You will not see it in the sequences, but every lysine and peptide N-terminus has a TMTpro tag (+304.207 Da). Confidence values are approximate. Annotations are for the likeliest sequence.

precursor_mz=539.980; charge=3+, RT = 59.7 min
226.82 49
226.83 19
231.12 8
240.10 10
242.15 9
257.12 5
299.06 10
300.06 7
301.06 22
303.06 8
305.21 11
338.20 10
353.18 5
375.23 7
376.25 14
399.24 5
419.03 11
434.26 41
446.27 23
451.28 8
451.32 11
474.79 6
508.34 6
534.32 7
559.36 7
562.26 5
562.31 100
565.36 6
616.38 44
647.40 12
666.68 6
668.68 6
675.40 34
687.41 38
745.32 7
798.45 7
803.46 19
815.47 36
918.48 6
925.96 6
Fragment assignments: 375.23: y3, 446.27: y4, 559.36: y5, 616.38: y6, 687.41: y7, 815.47: y8, 434.26: b1, 562.31: b2, 675.40: b3, 803.46: b4, 798.45: y8-NH3, 399.24: y8-H2O 2+, 534.32: a2, 647.40: a3, 242.15: internal QL, 257.12: internal QQ, 305.21: intact tag
Best match: EQLQQAGLALSR
Estimated probability: 0.99
PTMs: only the fixed ones
Chemical formula: C63[13C]7H121N19[15N]2O22
Precursor neutral mass: 1616.918 Da
Stretches of unproven order: L10-R12

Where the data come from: Enzyme used for proteolysis: trypsin. Analysis was carried out on Orbitrap Fusion Lumos.